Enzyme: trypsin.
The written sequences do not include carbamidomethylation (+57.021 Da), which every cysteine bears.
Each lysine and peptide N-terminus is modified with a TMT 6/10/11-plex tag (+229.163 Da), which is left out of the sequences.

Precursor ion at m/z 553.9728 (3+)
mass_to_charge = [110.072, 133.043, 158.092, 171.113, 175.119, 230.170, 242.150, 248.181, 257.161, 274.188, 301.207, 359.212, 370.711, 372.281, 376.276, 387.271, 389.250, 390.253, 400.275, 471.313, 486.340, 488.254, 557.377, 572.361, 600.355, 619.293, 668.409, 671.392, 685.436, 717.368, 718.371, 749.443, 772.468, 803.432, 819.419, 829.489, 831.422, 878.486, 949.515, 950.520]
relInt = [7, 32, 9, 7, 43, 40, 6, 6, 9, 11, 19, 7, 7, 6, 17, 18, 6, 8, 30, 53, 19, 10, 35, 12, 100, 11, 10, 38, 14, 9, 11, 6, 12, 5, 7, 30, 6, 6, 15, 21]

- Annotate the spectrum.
  Imm-C(cam) at 133.04, y1-17 at 158.09, internal VA at 171.11, y1 at 175.12, cleaved tag at 230.17, y2-17 at 257.16, y2 at 274.19, b1 at 301.21, a2 at 372.28, y3 at 387.27, b2 at 400.28, b3 at 471.31, y4 at 486.34, y5 at 557.38, a4 at 572.36, b4 at 600.36, y6-17 at 668.41, b5 at 671.39, y6 at 685.44, y7 at 772.47, a6 at 803.43, y8 at 829.49, b6 at 831.42

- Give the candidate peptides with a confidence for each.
    AVAEACGSQAVIVR 99%

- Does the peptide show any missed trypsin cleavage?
  No.

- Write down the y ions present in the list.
  y1, y2, y3, y4, y5, y6, y7 and y8.

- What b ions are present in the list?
  b1, b2, b3, b4, b5 and b6.